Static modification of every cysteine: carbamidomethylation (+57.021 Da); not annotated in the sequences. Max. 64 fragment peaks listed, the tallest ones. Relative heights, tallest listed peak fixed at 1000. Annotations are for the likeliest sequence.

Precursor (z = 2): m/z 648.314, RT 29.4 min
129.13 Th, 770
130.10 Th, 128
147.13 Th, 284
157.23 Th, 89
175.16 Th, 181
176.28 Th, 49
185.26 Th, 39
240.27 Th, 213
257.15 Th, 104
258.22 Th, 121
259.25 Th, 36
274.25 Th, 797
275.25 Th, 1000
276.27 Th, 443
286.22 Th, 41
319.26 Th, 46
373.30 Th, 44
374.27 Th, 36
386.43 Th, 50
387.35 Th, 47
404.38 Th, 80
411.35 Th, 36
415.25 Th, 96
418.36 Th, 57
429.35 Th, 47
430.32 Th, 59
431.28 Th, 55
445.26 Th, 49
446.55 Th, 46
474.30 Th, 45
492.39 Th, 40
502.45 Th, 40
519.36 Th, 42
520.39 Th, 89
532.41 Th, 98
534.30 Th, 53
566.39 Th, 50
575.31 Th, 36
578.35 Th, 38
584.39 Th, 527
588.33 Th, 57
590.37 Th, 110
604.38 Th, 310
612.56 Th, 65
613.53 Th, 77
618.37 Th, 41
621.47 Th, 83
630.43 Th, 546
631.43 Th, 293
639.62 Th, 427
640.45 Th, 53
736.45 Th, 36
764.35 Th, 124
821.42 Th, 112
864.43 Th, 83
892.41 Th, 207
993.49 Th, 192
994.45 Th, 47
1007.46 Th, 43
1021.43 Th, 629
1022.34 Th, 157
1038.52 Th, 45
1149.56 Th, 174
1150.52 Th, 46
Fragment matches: y1 +K = 147.13; y2 +K = 275.25; y3 +E = 404.38; y5 +GA = 532.41; b2 +RE = 286.22; b3 +E = 415.25; b4 +Y = 578.35; b6 +GE = 764.35; b7 +G = 821.42; b8 +A = 892.41; b9 +E = 1021.43; b10 +K = 1149.56; y2-H2O = 257.15; b5-NH3 = 618.37; a1 = 129.13; a6 = 736.45; a2 or y2-NH3 = 258.22; y8-NH3 or a8 = 864.43; y9-NH3 or a9 = 993.49; precursor-H2O 2+ = 639.62; b9 isotope = 1022.34; b10 isotope = 1150.52
Best match: REEYGEGAEKK, confident, 99%
Modified residues: none; Elemental formula: C54H86N16O21; Theoretical neutral mass: 1294.6153 Da; Stretches of unproven order: R1-E2, G5-E6

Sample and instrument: Recorded for this sample: organism: Salmonella enterica serovar Typhimurium; material: cells; medium: M9CA medium with glucose. Digest: trypsin. Instrument: Orbitrap Fusion Lumos. Fragments were measured at unit resolution, so match them within 0.5 m/z.